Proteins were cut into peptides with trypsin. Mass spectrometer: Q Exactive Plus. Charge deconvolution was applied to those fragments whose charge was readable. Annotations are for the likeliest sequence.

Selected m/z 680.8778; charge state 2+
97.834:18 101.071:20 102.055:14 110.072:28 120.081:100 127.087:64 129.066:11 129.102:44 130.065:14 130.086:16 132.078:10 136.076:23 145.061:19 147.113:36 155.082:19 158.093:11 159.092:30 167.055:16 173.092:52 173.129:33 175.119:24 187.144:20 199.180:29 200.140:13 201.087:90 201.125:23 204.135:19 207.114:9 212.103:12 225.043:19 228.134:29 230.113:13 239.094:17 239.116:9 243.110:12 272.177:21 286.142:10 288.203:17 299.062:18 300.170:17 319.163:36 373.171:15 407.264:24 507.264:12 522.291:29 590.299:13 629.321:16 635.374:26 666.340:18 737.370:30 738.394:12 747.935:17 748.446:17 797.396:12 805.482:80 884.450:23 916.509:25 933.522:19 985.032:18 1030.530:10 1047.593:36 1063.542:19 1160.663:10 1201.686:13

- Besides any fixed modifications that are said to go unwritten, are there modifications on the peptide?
  Modifications to report: none.

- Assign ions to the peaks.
  147.113 is y1, 407.264 is y3, 522.291 is y4, 635.374 is y5, 748.446 is y6, 805.482 is y7, 933.522 is y8, 1047.593 is y9, 1160.663 is y10, 201.087 is b2, 129.102 is y1-H2O, 130.086 is y1-NH3, 916.509 is y8-NH3, 173.092 is a2, 101.071 is Imm-Q, 102.055 is Imm-E, 120.081 is Imm-F

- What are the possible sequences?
  AELNQGLIDFLK, probability 0.99

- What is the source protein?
  Probable M18 family aminopeptidase 2 (apeB, Q9HYZ3), residues 3 to 14.

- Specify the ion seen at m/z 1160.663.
  Identity of m/z 1160.663: y10 - the last 10 residues (LNQGLIDFLK), charge 1+.

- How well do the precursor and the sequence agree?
  The calculated m/z comes out at 680.8772, for an error of +0.9 ppm.

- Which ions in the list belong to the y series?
  y1, y3, y4, y5, y6, y7, y8, y9 and y10.